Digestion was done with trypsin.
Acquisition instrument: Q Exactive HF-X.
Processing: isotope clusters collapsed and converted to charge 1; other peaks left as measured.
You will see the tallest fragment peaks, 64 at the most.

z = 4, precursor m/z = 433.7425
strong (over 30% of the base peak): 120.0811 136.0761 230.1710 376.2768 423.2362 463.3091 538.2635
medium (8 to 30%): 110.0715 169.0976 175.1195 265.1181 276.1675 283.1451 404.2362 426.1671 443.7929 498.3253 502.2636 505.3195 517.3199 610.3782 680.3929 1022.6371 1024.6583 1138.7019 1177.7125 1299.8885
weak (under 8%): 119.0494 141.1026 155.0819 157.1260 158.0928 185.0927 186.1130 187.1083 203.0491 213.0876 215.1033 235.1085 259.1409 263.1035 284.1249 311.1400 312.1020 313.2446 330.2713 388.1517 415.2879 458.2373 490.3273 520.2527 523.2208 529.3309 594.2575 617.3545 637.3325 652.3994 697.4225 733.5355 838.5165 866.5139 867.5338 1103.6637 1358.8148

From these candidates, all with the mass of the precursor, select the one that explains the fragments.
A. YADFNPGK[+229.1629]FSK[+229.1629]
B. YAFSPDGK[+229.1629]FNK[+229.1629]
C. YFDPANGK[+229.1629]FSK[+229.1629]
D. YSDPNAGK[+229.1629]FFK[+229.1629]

C
Matched b and y ions stand at 5 for A, 3 for B, 9 for C and 1 for D.

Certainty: confident, 99%
Marked peaks:
- 120.0811: immonium F
- 136.0761: immonium Y
- 230.1710: cleaved tag
- 283.1451: a2
- 284.1249: internal-DPA
- 311.1400: b2
- 376.2768: y1
- 426.1671: b3
- 463.3091: y2
- 523.2208: b4
- 529.3309: internal-NGK[+229.1629]
- 594.2575: b5
- 610.3782: y3
- 697.4225: internal-PANGK[+229.1629]
- 1024.6583: y5
- 1138.7019: y6